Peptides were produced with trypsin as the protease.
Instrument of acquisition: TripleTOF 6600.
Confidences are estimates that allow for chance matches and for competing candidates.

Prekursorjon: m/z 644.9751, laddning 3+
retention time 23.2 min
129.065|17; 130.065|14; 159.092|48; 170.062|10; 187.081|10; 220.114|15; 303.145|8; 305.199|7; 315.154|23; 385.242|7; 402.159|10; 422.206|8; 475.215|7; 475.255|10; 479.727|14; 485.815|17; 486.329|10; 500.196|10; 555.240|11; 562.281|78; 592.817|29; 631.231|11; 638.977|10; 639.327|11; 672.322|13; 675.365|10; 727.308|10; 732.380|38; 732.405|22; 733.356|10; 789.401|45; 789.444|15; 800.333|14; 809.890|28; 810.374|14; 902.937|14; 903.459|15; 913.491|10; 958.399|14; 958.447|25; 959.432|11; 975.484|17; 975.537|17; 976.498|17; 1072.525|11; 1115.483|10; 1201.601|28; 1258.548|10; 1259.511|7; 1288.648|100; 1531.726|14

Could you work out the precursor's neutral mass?
The value is 1931.903 Da, the product of (m/z − 1.00728) and 3.

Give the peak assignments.
475.26 is y4, 562.28 is y5, 675.37 is y6, 732.38 is y7, 789.40 is y8, 975.48 is y9, 1201.60 is y11, 1531.73 is y14, 809.89 is y15++, 902.94 is y16++, 129.07 is b2, 1258.55 is b12, 958.45 is y9-NH3, 479.73 is y9-NH3++, 638.98 is precursor-H2O+++, 159.09 is Imm-W

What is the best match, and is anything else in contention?
* GAWSDKSPEWGGISAQEK | secure, 99%

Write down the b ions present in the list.
b2 and b12.

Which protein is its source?
Calpain family cysteine protease (T265_14214, A0A074ZHY8), residues 345 to 362 (not unique: other genes encoding it, 1).

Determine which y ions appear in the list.
y4, y5, y6, y7, y8, y9, y11, y14, y15 and y16.

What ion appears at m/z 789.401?
The ion y8 gives the peak at m/z 789.401; it corresponds to the last 8 residues (GGISAQEK), charge 1+.